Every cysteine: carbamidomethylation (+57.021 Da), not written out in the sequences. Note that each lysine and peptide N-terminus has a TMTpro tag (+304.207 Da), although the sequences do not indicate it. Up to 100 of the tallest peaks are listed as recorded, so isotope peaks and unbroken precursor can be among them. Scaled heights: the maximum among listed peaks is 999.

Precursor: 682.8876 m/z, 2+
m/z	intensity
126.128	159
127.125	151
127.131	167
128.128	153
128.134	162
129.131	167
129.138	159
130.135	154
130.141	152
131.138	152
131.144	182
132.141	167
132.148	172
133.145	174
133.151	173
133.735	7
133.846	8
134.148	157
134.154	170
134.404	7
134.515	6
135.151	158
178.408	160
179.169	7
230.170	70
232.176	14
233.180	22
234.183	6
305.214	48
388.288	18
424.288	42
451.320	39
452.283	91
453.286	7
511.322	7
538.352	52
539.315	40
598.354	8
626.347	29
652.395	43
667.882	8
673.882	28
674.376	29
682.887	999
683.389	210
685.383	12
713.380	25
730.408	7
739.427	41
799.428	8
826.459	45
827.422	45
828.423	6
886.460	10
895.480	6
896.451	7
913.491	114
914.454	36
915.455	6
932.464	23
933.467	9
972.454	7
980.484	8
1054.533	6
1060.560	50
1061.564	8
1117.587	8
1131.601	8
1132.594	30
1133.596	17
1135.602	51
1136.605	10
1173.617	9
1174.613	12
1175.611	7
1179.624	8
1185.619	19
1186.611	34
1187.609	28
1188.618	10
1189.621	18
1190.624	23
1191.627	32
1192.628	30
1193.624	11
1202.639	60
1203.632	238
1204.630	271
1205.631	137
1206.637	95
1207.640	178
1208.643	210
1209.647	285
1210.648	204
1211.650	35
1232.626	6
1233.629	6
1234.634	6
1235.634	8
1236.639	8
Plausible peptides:
1. FSSSNSK [99%]
Modified residues: only the fixed ones
Chemical formula: C47[13C]14H99N11[15N]4O19
Theoretical neutral mass: 1363.7593 Da
Precursor mass error: +1.0 ppm
Share of listed intensity explained: 66%
Backbone bonds with an ion: 6 of 6
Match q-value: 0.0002
Protein match: 5'-nucleotidase domain-containing protein 1 (NT5DC1, Q5TFE4)
Protein's organism: Homo sapiens
Matched peaks: 451.320: y1+ | 538.352: y2+ | 652.395: y3+ | 739.427: y4+ | 826.459: y5+ | 913.491: y6+ | 452.283: b1+ | 539.315: b2+ | 626.347: b3+ | 713.380: b4+ | 827.422: b5+ | 914.454: b6+ | 895.480: y6-H2O+ | 896.451: b6-H2O+ | 424.288: a1+ | 511.322: a2+ | 598.354: a3+ | 685.383: a4+ | 799.428: a5+ | 886.460: a6+ | 673.882: prec-H2O++ | 674.376: prec-NH3++ | 682.887: prec++ | 305.214: whole tag | 126.128: reporter | 127.125: reporter | 127.131: reporter | 128.128: reporter | 128.134: reporter | 129.131: reporter | 129.138: reporter | 130.135: reporter | 130.141: reporter | 131.138: reporter | 131.144: reporter | 132.141: reporter | 132.148: reporter | 133.145: reporter | 133.151: reporter | 134.148: reporter | 134.154: reporter | 135.151: reporter | 453.286: b1+ 13C | 683.389: prec++ 13C | 828.423: b5+ 13C | 915.455: b6+ 13C

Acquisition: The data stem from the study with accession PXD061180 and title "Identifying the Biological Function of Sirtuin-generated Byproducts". The sample was taken from Homo sapiens. Sample details: strain: HCT116; material: cell lysate; extract: soluble fraction after 48-58 °C heat gradient; multiplexed treatments: water control, O-acetyl-ADP-ribose, ADP-ribose, nicotinamide, NAD, AMP (1 mM each). Proteins were subjected to digestion with trypsin. Spectra were acquired by HCD fragmentation; the instrument was Orbitrap Fusion Lumos.